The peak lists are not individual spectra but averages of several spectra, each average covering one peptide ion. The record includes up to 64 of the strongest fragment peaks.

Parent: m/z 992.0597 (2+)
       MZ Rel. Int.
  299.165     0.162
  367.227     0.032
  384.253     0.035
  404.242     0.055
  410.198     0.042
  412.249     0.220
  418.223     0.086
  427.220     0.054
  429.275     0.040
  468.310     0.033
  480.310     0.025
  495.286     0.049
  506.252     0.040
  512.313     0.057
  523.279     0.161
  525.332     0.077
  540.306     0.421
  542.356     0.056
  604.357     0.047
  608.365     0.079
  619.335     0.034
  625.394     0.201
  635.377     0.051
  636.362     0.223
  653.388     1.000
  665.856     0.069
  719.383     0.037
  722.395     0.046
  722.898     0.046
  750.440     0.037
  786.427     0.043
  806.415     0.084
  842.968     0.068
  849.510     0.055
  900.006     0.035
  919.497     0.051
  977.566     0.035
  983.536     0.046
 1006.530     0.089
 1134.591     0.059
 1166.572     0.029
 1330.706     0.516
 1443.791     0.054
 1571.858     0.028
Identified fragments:
mz,ion
299.165,b3
384.253,a4
404.242,y4
412.249,b4
468.310,internal-ILQI
512.313,a5
523.279,b5-NH3
540.306,b5
604.357,y6
625.394,a6
635.377,b6-H2O
636.362,b6-NH3
653.388,b6
665.856,y13(2+)
719.383,y7
722.395,y14(2+)
722.898,y14(2+) isotope
750.440,b7
786.427,y15(2+)
806.415,y8
842.968,y16(2+)
849.510,b8
919.497,y9
977.566,b9
983.536,precursor-NH3(2+)
1006.530,y10
1134.591,y11
1330.706,y13
1443.791,y14
1571.858,y15
Possible peptides:
1. GQILQIPVQSLSDTVGSLK, almost certain, 99%
Backbone bonds with an ion: 12 of 18
Order taken from the database: G1-I3, T14-V15, G16-K19

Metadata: Species sampled: Zea mays. The fragmentation method was CID.